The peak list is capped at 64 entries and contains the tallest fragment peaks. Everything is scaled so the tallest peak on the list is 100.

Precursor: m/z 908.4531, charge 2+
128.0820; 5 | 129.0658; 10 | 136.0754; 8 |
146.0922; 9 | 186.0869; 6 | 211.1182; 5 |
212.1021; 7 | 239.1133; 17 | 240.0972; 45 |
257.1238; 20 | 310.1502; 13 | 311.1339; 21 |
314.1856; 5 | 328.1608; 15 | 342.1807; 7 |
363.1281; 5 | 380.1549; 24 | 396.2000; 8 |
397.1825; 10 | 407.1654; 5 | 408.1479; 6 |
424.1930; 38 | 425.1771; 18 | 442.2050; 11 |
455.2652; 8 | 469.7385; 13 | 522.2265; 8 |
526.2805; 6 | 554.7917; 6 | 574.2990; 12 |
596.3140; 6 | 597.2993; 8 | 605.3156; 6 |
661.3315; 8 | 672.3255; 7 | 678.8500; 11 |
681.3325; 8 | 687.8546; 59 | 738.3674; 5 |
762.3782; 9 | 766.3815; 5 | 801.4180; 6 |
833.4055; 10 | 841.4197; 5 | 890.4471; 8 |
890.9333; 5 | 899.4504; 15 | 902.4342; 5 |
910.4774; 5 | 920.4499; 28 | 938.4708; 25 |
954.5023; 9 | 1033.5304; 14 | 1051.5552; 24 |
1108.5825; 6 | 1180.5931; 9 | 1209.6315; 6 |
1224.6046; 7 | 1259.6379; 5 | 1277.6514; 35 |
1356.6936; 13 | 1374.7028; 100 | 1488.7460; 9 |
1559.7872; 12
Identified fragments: 574.30 y5, 661.33 y6, 762.38 y7, 833.41 y8, 920.45 y9, 1033.53 y10, 1180.59 y11, 1277.65 y12, 1374.70 y13, 687.85 y13(2+), 1488.75 y14, 1559.79 y15, 257.12 b2, 328.16 b3, 442.21 b4, 902.43 y9-H2O, 1259.64 y12-H2O, 1356.69 y13-H2O, 678.85 y13-H2O(2+), 239.11 b2-H2O, 240.10 b2-NH3, 310.15 b3-H2O, 311.13 b3-NH3, 424.19 b4-H2O, 425.18 b4-NH3, 522.23 b5-NH3, 1224.60 b12-H2O, 681.33 b13-H2O(2+), 738.37 b14-NH3(2+), 766.38 b15-H2O(2+), 899.45 p-H2O(2+), 186.09 int AN, 212.10 int NP, 342.18 int PPF, 397.18 int ATSH, 455.27 int PPFL
Candidate peptides:
1. QQANPPFLSATSHIGTF	very strong, 99%
Modifications: none | Molecular formula: C82H122N22O25 | Monoisotopic mass: 1814.8951 Da | Precursor error: -1.9 ppm | Bond coverage: 11 of 16 | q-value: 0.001 | Taxon: Segatella baroniae | Measured neutral mass: 1814.892 Da | Termini: one end was not made by the enzyme | Order not shown by the fragments: H13-F17

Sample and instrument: The sample analysed here came from Segatella baroniae B14. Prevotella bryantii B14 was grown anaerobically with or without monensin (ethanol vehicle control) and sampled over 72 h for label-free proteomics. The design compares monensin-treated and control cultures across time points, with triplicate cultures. Protein extraction, SDS-PAGE, in-gel tryptic digest, STAGE tips; nano-LC (C18, 110 min gradient) on Q Exactive HF-X, label-free quantification with MaxQuant. Digestion was done with trypsin. Fragmentation method: HCD.